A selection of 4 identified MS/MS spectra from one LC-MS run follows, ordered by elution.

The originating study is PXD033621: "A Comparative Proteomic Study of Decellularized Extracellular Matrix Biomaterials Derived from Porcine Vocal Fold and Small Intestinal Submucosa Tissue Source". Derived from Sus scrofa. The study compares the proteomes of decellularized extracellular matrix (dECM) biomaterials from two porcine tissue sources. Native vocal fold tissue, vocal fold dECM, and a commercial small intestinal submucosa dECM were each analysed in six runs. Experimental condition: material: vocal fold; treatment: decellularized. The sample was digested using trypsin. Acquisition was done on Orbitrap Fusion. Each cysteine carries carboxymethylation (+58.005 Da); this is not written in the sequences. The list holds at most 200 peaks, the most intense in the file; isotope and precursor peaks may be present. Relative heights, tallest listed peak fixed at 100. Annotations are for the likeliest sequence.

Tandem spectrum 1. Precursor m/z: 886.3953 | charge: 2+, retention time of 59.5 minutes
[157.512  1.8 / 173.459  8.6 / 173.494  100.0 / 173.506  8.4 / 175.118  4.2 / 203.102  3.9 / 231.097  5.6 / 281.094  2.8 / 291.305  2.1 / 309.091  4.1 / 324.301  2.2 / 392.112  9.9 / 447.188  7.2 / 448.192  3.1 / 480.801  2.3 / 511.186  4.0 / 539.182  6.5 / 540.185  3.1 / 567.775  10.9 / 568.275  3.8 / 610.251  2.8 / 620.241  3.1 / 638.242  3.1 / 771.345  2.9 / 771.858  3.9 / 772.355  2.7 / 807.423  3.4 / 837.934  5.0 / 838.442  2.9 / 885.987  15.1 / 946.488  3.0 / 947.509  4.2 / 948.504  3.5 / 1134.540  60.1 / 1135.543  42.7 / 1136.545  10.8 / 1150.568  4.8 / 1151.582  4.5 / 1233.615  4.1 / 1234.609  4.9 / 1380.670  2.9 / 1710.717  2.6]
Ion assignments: 175.118 -> y1 | 203.102 -> a2 | 231.097 -> b2 | 281.094 -> int CF-CO | 309.091 -> int CF | 392.112 -> b3 | 511.186 -> a4 | 539.182 -> b4 | 540.185 -> b4 13C | 567.775 -> y9²⁺ | 568.275 -> y9²⁺ 13C | 610.251 -> a5 | 620.241 -> b5-H2O | 638.242 -> b5 | 771.345 -> y12²⁺ | 807.423 -> y6 | 1134.540 -> y9 | 1135.543 -> y9 13C | 1136.545 -> y9 13C2 | 1233.615 -> y10 | 1234.609 -> y10 13C | 1380.670 -> y11
Candidate: TECFVPDDKEEFVR
ID confidence: probable, 90%

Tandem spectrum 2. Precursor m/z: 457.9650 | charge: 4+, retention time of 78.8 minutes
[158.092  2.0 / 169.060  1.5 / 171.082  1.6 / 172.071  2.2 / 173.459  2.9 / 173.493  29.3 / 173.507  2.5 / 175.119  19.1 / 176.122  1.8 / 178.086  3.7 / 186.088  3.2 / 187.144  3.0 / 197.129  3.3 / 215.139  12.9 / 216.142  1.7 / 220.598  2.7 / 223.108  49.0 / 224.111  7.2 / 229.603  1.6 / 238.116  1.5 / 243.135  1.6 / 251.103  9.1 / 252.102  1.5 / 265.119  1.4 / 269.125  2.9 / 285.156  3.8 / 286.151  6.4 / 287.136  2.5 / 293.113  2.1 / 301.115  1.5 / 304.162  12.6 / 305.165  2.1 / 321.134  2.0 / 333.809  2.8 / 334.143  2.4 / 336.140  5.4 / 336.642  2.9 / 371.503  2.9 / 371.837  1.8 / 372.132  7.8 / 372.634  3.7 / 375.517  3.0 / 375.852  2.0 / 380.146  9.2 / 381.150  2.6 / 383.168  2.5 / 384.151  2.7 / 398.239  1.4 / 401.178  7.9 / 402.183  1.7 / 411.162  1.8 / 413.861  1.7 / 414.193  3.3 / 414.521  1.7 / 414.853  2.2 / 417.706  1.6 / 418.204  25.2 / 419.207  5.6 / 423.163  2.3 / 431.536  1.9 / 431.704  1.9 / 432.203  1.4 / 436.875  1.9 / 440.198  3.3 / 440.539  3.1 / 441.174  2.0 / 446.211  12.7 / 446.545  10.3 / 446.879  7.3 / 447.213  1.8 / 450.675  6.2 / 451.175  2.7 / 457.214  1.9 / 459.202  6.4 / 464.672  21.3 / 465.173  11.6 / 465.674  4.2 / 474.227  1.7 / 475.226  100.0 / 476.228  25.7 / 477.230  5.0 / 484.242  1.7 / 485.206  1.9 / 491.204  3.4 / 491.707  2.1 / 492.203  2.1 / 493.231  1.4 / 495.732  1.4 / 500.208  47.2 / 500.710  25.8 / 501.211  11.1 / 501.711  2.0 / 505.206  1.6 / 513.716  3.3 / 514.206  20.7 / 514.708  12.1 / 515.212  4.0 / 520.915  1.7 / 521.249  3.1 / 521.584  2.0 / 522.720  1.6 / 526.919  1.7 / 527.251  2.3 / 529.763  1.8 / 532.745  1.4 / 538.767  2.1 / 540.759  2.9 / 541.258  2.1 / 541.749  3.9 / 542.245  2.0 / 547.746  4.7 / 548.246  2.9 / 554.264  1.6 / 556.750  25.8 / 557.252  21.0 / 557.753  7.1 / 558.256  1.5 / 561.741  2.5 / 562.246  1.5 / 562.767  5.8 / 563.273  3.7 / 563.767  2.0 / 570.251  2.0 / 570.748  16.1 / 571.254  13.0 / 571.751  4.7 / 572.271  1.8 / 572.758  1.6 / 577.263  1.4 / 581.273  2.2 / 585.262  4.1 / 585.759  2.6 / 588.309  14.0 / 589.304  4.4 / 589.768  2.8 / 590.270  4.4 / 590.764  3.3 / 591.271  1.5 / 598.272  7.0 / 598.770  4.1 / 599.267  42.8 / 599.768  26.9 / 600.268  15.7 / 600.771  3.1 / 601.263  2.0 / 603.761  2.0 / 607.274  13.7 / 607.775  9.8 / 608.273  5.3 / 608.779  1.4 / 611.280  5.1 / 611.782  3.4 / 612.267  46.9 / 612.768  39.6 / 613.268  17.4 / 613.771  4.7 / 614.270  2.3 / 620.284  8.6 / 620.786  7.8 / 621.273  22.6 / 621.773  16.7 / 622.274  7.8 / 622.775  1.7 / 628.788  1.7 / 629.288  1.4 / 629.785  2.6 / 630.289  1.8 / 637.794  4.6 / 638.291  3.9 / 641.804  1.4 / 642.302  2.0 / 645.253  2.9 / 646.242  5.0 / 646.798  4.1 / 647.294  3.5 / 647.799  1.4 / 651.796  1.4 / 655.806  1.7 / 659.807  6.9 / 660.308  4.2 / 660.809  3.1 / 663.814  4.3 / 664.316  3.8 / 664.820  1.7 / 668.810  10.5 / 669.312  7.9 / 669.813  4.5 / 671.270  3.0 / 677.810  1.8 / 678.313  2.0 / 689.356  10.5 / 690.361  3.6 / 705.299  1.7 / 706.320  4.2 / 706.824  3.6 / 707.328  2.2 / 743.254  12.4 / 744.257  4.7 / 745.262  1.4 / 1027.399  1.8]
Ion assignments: 158.092 -> y1-NH3 | 172.071 -> b2 | 175.119 -> y1 | 176.122 -> y1 13C | 285.156 -> b3 | 414.193 -> b4 | 588.309 -> y6-H2O | 659.807 -> y12²⁺ | 660.308 -> y12²⁺ 13C | 660.809 -> y12²⁺ 13C2 | 1027.399 -> b9
Candidate: GNLEPEEPCVPATATSR
ID confidence: probable, 90%

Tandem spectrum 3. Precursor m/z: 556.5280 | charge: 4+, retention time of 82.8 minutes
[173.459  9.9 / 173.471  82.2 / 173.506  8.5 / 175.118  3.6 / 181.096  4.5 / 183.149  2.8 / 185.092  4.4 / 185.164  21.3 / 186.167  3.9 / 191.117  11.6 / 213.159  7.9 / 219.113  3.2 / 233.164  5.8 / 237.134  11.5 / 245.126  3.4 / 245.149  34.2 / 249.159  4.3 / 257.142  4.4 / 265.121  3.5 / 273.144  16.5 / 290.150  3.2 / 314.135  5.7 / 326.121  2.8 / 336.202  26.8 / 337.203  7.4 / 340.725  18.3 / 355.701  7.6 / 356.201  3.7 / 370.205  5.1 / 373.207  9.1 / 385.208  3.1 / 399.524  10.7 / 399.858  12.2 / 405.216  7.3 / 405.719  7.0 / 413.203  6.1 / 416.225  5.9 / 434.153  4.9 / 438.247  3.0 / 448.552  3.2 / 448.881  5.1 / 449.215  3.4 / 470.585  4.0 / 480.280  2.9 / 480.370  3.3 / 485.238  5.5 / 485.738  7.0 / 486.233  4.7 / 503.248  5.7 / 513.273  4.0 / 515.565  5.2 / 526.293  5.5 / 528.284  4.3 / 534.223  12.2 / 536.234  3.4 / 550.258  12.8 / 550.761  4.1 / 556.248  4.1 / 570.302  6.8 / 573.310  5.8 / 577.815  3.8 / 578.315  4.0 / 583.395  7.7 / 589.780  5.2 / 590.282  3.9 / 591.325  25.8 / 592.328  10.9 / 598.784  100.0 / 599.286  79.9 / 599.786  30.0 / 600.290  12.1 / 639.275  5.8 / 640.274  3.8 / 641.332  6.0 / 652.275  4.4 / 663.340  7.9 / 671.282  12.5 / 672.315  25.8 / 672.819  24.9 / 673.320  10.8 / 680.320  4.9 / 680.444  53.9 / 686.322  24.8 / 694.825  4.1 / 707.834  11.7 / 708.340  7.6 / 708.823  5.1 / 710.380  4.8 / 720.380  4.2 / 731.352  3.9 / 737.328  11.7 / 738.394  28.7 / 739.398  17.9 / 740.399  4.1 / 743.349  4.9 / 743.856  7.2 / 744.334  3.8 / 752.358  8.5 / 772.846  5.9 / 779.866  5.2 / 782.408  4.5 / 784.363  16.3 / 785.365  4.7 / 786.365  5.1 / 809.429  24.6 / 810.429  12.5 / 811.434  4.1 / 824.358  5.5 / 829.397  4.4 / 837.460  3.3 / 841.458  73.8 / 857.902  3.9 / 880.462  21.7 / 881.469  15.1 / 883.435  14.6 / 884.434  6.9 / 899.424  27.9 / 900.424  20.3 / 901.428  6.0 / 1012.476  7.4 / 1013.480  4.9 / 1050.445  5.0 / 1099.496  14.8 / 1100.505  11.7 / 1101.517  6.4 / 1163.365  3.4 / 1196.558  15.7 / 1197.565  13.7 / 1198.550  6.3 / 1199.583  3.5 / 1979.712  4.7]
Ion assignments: 237.134 -> b2 | 290.150 -> int FAA | 314.135 -> int PSE | 336.202 -> b3 | 337.203 -> b3 13C | 373.207 -> y3 | 399.524 -> y10³⁺ | 399.858 -> y10³⁺ 13C | 405.216 -> b8²⁺ | 405.719 -> b8²⁺ 13C | 413.203 -> int PSEV | 448.552 -> y11³⁺ | 534.223 -> y4 | 550.258 -> y9²⁺ | 550.761 -> y9²⁺ 13C | 573.310 -> b6-H2O | 589.780 -> y10-H2O²⁺ | 590.282 -> y10-H2O²⁺ 13C | 591.325 -> b6 | 592.328 -> b6 13C | 598.784 -> y10²⁺ | 599.286 -> y10²⁺ 13C | 599.786 -> y10²⁺ 13C2 | 600.290 -> y10²⁺ 13C3 | 663.340 -> int PSEVLH | 671.282 -> y5 | 672.315 -> y11²⁺ | 672.819 -> y11²⁺ 13C | 673.320 -> y11²⁺ 13C2 | 707.834 -> y12²⁺ | 708.340 -> y12²⁺ 13C | 738.394 -> b7 | 739.398 -> b7 13C | 740.399 -> b7 13C2 | 743.349 -> y13²⁺ | 743.856 -> y13²⁺ 13C | 784.363 -> y6 | 785.365 -> y6 13C | 809.429 -> b8 | 810.429 -> b8 13C | 811.434 -> b8 13C2 | 880.462 -> b9 | 881.469 -> b9 13C | 883.435 -> y7 | 884.434 -> y7 13C | 1012.476 -> y8 | 1013.480 -> y8 13C | 1099.496 -> y9 | 1100.505 -> y9 13C | 1101.517 -> y9 13C2 | 1196.558 -> y10 | 1197.565 -> y10 13C
Candidate: VHVPTGFAAFPSEVLHCPEK
ID confidence: secure, 99%

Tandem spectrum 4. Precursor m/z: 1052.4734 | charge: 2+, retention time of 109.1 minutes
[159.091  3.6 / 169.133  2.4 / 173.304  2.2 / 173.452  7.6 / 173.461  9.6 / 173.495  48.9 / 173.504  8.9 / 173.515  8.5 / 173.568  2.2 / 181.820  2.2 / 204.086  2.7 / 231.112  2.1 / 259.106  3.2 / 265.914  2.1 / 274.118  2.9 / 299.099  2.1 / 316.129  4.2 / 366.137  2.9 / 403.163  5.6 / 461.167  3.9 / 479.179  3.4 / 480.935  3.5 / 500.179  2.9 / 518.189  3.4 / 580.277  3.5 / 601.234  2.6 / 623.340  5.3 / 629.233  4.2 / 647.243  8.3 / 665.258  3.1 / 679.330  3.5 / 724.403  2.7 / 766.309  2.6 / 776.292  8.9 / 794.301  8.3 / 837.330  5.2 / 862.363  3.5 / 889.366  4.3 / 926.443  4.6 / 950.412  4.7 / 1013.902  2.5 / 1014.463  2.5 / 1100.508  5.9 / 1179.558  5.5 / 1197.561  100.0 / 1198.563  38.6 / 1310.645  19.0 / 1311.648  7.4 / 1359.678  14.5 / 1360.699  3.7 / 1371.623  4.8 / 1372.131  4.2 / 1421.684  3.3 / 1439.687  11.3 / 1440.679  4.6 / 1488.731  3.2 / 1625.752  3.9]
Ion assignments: 159.091 -> imm. W | 259.106 -> b2-H2O | 274.118 -> int SW | 316.129 -> int WE | 403.163 -> int SWE | 461.167 -> b4-H2O | 479.179 -> b4 | 518.189 -> int DSWE | 623.340 -> y5 | 647.243 -> b5-H2O | 665.258 -> b5 | 776.292 -> b6-H2O | 794.301 -> b6 | 889.366 -> b7-H2O | 926.443 -> y8 | 1100.508 -> y10 | 1179.558 -> y11-H2O | 1197.561 -> y11 | 1198.563 -> y11 13C | 1310.645 -> y12 | 1311.648 -> y12 13C | 1421.684 -> y13-H2O | 1439.687 -> y13 | 1440.679 -> y13 13C | 1625.752 -> y14
Candidate: EFDSWELPSSSTDFDLTK
ID confidence: probable, 90%